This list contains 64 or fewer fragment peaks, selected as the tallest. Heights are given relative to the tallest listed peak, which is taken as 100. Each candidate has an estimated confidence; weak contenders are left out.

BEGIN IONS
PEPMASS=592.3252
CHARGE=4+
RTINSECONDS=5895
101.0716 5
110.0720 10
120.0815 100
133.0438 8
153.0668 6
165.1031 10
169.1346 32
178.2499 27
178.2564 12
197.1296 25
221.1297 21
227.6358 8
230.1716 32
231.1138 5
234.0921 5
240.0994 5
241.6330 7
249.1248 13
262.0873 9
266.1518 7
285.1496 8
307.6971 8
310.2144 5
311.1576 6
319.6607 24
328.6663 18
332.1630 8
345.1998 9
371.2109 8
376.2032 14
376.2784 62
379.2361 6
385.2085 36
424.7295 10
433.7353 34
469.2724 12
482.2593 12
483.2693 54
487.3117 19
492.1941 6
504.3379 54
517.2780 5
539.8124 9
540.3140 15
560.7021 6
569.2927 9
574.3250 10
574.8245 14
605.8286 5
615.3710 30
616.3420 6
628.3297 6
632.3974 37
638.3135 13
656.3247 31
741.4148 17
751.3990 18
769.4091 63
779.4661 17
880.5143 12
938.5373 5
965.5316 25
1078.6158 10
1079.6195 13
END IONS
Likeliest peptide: (+229.16)-DHSSLPVIC(+57.02)TFTFQQK(+229.16)
Confidence: confident, 99%
Formula: C101[13C]8H170N24[15N]2O30S; Monoisotopic mass: 2365.2506 Da; Precursor error: +8.9 ppm; Share of listed intensity explained: 82%; Backbone bonds with an ion: 13 of 15; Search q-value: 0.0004; Order not fixed by the main ion series: C9-F11
Ions assigned:
| m/z | ion |
|---|---|
| 101.0716 | immonium Q |
| 110.0720 | immonium H |
| 120.0815 | immonium F |
| 133.0438 | immonium C(cam) |
| 169.1346 | internal-PV-CO |
| 197.1296 | internal-PV |
| 221.1297 | internal-TF-CO |
| 230.1716 | intact tag |
| 231.1138 | internal-TF-H2O |
| 234.0921 | internal-C(+57.02)T-CO |
| 241.6330 | b2++ |
| 249.1248 | internal-TF |
| 262.0873 | internal-C(+57.02)T |
| 285.1496 | b3++ |
| 310.2144 | internal-LPV |
| 319.6607 | b4-H2O++ |
| 328.6663 | b4++ |
| 345.1998 | b1 |
| 376.2032 | b5-H2O++ |
| 376.2784 | y1 |
| 385.2085 | b5++ |
| 424.7295 | b6-H2O++ |
| 433.7353 | b6++ |
| 482.2593 | b2 |
| 483.2693 | b7++ |
| 487.3117 | y2-NH3 |
| 504.3379 | y2 |
| 539.8124 | b8++ |
| 569.2927 | b3 |
| 615.3710 | y3-NH3 |
| 628.3297 | a4 |
| 632.3974 | y3 |
| 638.3135 | b4-H2O |
| 656.3247 | b4 |
| 741.4148 | a5 |
| 751.3990 | b5-H2O |
| 769.4091 | b5 |
| 779.4661 | y4 |
| 880.5143 | y5 |
| 965.5316 | b7 |
| 1078.6158 | b8 |

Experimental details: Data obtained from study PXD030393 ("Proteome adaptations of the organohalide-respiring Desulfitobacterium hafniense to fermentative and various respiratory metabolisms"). Sample organism: Desulfitobacterium hafniense DCB-2. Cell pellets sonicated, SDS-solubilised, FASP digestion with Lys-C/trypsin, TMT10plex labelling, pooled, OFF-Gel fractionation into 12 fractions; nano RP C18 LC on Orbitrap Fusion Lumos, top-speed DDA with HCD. Sample conditions: strain: DCB-2; material: cells; extract: OFF-Gel peptide fraction; fraction: 09. Digestion protease: trypsin. MS2 spectra: HCD, acquired on Orbitrap Fusion Lumos.